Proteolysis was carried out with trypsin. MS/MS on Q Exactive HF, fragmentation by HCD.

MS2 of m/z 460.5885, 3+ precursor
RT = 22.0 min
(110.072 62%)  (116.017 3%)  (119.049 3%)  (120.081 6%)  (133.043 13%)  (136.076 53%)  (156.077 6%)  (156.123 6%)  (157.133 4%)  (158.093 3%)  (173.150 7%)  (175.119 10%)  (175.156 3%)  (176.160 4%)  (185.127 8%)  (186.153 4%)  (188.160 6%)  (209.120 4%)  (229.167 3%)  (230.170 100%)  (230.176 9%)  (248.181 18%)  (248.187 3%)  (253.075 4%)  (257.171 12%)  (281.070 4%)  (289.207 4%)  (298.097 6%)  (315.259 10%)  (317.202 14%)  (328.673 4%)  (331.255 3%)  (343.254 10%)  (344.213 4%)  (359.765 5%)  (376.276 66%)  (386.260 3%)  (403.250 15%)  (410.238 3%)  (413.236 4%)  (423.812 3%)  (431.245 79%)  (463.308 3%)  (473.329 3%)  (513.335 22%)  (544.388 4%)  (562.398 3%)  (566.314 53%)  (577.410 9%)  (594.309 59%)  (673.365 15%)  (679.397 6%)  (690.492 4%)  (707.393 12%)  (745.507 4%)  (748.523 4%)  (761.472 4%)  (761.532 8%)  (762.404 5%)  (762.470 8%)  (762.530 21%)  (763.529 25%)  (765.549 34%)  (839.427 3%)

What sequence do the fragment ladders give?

Precursor m/z 460.5885 at 3+ works out to 1378.744 Da neutral mass.

Start at 19.018 (water plus a proton) and follow the y series from the C-terminus:
y1 376.276: +357.258 = K(+229.16)
y2 513.335: +137.059 = H
y3 673.365: +160.030 = C(+57.02)
The gap from the last y ion to the whole peptide (MH+) is 706.39, which corresponds to a stretch of undetermined residues

b series, reading in from the N-terminus, initial value a proton (1.007):
b1 317.202: +316.195 = S with the terminal +229.16
b2 431.245: +114.043 = N
b3 594.309: +163.064 = Y
b4 707.393: +113.084 = L/I
The gap from the last b ion to the whole peptide (MH+, less water) is 654.35, which corresponds to a stretch of undetermined residues

For the matched peptide, [TMT6plex]-SNYIC[Carbamidomethyl]HK[TMT6plex], the calculated mass is 1378.743 Da. The ladders do not distinguish L from I.

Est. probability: 99%
Fragment assignments: Imm-H (110.072); Imm-C(cam) (133.043); Imm-Y (136.076); intact tag (230.170); y2(2+) (257.171); a1 (289.207); internal C[Carbamidomethyl]H (298.097); b1 (317.202); y3-NH3(2+) (328.673); y1 (376.276); a2 (403.250); b2-H2O (413.236); b2 (431.245); y2 (513.335); a3 (566.314); b3 (594.309); y3 (673.365); a4 (679.397); b4 (707.393)